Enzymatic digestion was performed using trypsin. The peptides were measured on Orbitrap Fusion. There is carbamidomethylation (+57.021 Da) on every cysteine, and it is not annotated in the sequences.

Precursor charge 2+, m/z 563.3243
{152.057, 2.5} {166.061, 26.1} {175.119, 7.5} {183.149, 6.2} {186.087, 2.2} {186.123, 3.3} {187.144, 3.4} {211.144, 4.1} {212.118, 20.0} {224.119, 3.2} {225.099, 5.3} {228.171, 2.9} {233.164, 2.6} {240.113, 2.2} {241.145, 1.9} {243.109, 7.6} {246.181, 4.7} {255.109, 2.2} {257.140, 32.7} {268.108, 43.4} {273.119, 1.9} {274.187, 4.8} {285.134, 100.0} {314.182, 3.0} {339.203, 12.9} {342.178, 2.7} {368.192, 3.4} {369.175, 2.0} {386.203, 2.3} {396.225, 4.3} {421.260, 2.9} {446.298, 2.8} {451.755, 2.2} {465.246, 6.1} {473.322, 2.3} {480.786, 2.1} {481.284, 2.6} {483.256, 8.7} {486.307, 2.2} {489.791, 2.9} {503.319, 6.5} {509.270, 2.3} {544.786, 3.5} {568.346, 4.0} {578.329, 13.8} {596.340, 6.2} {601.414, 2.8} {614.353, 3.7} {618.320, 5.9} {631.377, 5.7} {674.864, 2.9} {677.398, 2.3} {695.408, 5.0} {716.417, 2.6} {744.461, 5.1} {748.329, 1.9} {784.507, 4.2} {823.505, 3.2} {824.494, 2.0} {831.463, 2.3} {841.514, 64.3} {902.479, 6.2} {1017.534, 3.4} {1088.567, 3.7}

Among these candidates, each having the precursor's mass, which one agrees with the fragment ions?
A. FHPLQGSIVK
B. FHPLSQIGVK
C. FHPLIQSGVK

A, that is, FHPLQGSIVK.

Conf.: 99%
Ions assigned:
int PL-CO 183.149
int QG 186.087
int PL 211.144
y2-H2O 228.171
y2 246.181
int QGS-H2O 255.109
a2 257.140
int QGS 273.119
b2 285.134
int PLQ 339.203
int LQGS 386.203
int PLQG 396.225
y8++ 421.260
y4 446.298
y9-H2O++ 480.786
int PLQGS 483.256
y9++ 489.791
y5 503.319
int PLQGSI 596.340
y6-NH3 614.353
y6 631.377
y7 744.461
y8-H2O 823.505
y8-NH3 824.494
y8 841.514
Probably co-isolated: GANVIFADADDKAVKR, charge 3, m/z 563.97; its peaks: y1 175.119, b3 243.109, b4 342.178, y4 473.322, y5 601.414, y7 831.463, y9 1017.534, y10 1088.567